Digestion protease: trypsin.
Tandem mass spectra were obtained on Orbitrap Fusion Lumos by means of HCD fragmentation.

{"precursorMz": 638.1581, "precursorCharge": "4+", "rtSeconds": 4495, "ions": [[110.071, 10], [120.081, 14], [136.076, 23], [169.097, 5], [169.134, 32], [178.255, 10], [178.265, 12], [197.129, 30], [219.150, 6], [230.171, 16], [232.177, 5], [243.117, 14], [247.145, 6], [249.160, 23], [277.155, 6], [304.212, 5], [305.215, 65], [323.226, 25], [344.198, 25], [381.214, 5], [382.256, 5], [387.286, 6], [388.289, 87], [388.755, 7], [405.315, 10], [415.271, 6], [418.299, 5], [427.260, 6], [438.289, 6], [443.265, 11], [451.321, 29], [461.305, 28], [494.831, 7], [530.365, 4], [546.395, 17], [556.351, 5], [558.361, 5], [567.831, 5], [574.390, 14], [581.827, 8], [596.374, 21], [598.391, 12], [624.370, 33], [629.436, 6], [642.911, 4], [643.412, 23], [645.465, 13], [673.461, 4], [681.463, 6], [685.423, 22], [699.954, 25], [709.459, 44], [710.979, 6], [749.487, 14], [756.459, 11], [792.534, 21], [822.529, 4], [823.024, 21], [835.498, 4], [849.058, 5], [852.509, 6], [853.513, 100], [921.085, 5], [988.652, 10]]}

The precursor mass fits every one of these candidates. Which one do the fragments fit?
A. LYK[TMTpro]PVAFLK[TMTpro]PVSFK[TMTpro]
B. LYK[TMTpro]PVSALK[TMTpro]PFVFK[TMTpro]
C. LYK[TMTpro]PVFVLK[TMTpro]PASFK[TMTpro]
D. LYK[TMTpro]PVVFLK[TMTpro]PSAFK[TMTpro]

Answer: C (LYK[TMTpro]PVFVLK[TMTpro]PASFK[TMTpro]).

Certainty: 0.99
Matched peaks:
| m/z | ion |
|---|---|
| 451.321 | y1 |
| 598.391 | y2 |
| 685.423 | y3 |
| 756.459 | y4 |
| 853.513 | y5 |
| 427.260 | y5++ |
| 643.412 | y6++ |
| 699.954 | y7++ |
| 749.487 | y8++ |
| 823.024 | y9++ |
| 921.085 | y11++ |
| 277.155 | b2 |
| 709.459 | b3 |
| 849.058 | b9++ |
| 835.498 | y5-H2O |
| 249.160 | a2 |
| 681.463 | a3 |
| 344.198 | PVF internal |
| 443.265 | PVFV internal |
| 556.351 | PVFVL internal |
| 629.436 | K[TMTpro]PV internal |
| 645.465 | VLK[TMTpro] internal |
| 792.534 | FVLK[TMTpro] internal |
| 988.652 | PVFVLK[TMTpro] internal |
| 120.081 | F immonium |
| 136.076 | Y immonium |
| 305.215 | tag ion |